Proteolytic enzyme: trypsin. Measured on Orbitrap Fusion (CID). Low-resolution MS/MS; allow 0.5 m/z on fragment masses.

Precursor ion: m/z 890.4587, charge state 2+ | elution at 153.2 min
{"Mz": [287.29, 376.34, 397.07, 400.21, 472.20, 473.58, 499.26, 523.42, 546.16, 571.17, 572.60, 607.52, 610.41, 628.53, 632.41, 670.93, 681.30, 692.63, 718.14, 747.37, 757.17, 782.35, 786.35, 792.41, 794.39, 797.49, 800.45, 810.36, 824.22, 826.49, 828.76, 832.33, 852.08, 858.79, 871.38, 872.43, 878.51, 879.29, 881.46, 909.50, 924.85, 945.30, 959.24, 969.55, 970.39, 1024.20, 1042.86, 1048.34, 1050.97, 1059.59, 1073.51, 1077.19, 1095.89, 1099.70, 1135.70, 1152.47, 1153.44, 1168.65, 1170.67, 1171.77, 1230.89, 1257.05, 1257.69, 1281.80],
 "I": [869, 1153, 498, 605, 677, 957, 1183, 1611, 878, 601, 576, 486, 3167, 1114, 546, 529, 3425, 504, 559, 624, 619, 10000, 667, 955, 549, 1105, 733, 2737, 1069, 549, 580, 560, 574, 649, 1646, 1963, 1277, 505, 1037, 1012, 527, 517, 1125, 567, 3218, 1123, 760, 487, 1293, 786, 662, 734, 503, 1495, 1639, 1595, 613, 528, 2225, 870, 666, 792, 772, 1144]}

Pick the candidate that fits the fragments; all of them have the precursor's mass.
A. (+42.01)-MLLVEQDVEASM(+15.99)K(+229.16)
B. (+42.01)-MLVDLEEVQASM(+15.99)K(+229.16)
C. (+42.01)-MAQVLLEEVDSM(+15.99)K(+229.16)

A.

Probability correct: 99%
What each peak is: {"376.34": "y1", "523.42": "y2", "610.41": "y3", "681.30": "y4", "810.36": "y5", "909.50": "y6", "1281.80": "y9", "747.37": "y11++", "287.29": "b2", "400.21": "b3", "499.26": "b4", "628.53": "b5", "871.38": "b7", "970.39": "b8", "1099.70": "b9", "1170.67": "b10", "1257.69": "b11", "792.41": "y5-H2O", "1135.70": "y8-NH3", "1152.47": "y8 or b10-H2O", "881.46": "precursor-H2O++", "1171.77": "b10 isotope"}